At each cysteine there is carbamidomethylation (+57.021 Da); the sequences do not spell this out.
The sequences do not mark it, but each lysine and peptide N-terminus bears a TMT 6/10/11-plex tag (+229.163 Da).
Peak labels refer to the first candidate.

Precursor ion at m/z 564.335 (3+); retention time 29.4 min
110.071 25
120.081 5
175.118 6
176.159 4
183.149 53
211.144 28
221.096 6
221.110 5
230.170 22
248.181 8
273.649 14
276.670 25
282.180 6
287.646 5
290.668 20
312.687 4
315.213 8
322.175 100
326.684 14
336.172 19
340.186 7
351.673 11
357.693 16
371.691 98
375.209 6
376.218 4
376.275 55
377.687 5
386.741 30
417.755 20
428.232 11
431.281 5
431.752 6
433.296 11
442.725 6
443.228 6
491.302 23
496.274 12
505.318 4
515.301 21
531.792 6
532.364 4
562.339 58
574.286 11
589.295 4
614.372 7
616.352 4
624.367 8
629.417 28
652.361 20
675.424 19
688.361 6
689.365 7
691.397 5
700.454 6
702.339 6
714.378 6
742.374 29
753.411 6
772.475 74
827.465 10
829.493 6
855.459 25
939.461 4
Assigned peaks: 110.071 is imm. H, 230.170 is whole tag, 315.213 is y_4²⁺, 326.684 is b_4²⁺, 340.186 is internal PIQ(+0.98), 375.209 is b_5²⁺, 376.275 is y_1, 431.752 is b_6²⁺, 433.296 is y_2, 496.274 is b_7²⁺, 515.301 is b_3, 531.792 is b_8²⁺, 532.364 is y_3, 624.367 is a_4, 629.417 is y_4, 652.361 is b_4, 700.454 is y_5, 829.493 is y_6
Rank 1: DLGHPIQ(+0.98)APVGK
Posterior probability: 0.99
Alternatives: none
Formula: C71[13C]8H129N17[15N]2O21
Calculated mass: 1689.9820 Da
Cleavages seen: 9 of 11
Protein's organism: Oceanidesulfovibrio marinus
Precursor neutral mass: 1689.983 Da
Order not shown by the fragments: D1-G3

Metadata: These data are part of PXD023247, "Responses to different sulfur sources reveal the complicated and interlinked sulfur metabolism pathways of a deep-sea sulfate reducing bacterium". Organism of origin: Oceanidesulfovibrio marinus. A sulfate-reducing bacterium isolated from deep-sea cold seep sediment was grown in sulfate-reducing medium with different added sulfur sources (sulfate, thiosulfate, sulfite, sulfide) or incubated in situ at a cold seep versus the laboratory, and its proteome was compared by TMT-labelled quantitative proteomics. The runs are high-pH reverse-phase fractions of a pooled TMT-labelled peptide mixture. The sample: run type: fraction series; strain: CS1; material: cells. The peptides come from proteins digested with trypsin. Measured on Q Exactive Plus (HCD).